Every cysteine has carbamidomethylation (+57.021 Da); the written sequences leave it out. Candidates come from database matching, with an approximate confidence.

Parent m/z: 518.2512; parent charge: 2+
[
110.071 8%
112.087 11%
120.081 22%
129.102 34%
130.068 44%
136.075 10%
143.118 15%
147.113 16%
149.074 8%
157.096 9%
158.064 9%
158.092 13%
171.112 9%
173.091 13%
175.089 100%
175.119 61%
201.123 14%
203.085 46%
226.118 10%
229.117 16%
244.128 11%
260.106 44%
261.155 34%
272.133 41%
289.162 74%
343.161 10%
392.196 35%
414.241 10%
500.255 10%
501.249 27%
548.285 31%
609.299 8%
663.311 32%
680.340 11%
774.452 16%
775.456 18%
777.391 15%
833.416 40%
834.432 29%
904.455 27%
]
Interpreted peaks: 147.11 y1 +K, 261.16 y2 +N, 392.20 y3 +M, 548.29 y5 +GV, 663.31 y6 +D, 833.42 y8 +GL, 904.46 y9 +A, 203.09 b2 +MA, 260.11 b3 +G, 129.10 y1-H2O, 244.13 y2-NH3, 175.09 a2, 143.12 internal-GL-CO, 157.10 internal-GV, 171.11 internal-GL, 201.12 internal-LD-CO, 229.12 internal-LD, 343.16 internal-GLDG
Peptide call: MAGLDGVMNK
Probability: 0.99
Modified residues: none; Chemical formula: C42H74N12O14S2; Theoretical neutral mass: 1034.4889 Da; Share of listed intensity explained: 53%; Taxon: Cupriavidus metallidurans; Observed mass: 1034.488 Da; Order not shown by the fragments: G6-V7

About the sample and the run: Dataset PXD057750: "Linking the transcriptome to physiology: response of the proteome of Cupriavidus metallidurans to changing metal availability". The sample was obtained from Cupriavidus metallidurans CH34. Sample details: medium: Tris-buffered mineral salt medium with sodium gluconate. Enzymatic digestion was performed using trypsin. The measurements used Orbitrap Exploris 480 as the mass spectrometer and HCD for fragmentation.